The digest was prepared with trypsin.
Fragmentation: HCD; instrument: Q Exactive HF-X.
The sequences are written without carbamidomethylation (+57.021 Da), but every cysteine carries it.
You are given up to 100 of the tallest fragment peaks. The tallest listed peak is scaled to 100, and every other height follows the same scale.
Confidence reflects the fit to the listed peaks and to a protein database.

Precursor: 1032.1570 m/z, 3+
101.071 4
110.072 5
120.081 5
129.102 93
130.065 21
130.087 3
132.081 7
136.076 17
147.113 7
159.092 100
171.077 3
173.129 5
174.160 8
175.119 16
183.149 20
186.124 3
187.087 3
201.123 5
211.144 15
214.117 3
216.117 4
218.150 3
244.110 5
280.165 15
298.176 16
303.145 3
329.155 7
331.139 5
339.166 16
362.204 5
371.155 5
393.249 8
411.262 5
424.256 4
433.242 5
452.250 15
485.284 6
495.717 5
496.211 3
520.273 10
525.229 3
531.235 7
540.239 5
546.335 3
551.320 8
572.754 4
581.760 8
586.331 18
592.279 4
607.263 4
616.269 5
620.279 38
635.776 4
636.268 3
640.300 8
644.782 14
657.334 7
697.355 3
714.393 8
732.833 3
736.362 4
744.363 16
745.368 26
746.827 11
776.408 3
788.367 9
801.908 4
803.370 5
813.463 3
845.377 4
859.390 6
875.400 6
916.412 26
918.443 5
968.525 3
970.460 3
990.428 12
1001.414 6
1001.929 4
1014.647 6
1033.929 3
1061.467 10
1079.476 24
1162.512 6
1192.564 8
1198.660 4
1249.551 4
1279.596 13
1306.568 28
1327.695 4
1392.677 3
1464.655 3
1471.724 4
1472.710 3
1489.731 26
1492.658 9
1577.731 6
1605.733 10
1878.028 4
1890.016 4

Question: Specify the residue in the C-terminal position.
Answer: Lysine, i.e. K.

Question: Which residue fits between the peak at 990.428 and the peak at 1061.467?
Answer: It works out to 71.039, which fits alanine (A) (residue mass 71.037).

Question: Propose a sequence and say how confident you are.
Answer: RGDYQPASDATSGWLPLSLYGN(deam)SHSAGSAK [0.99]

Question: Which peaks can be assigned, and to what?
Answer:
147.113: y1
218.150: y2
362.204: y4
433.242: y5
520.273: y6
657.334: y7
744.363: y8
859.390: y9
916.412: y10
1079.476: y11
540.239: y11^2
1192.564: y12
1279.596: y13
640.300: y13^2
1392.677: y14
1489.731: y15
745.368: y15^2
801.908: y16^2
329.155: b3
620.279: b5
788.367: b7
875.400: b8
990.428: b9
495.717: b9^2
1061.467: b10
531.235: b10^2
1162.512: b11
581.760: b11^2
1249.551: b12
1306.568: b13
1492.658: b14
746.827: b14^2
1605.733: b15
803.370: b15^2
129.102: y1-H2O
130.087: y1-NH3
201.123: y2-NH3
1471.724: y15-H2O
1472.710: y15-NH3
736.362: y15-H2O^2
572.754: b11-H2O^2
616.269: b12-H2O^2
644.782: b13-H2O^2
1464.655: a14
1577.731: a15
183.149: internal LP-CO
211.144: internal LP
244.110: internal GW
280.165: internal PLS-H2O
298.176: internal PLS
331.139: internal SGW
371.155: internal PASD
411.262: internal LPLS
101.071: Imm-Q
110.072: Imm-H
136.076: Imm-Y
159.092: Imm-W

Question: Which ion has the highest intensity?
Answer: The peak at m/z 159.092 is the ion Imm-W, which here means the immonium ion of tryptophan.

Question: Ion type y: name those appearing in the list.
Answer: y1, y2, y4, y5, y6, y7, y8, y9, y10, y11, y12, y13, y14, y15 and y16.

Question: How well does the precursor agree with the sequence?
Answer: Calculation gives m/z 1032.1549, hence an error of +2.1 ppm.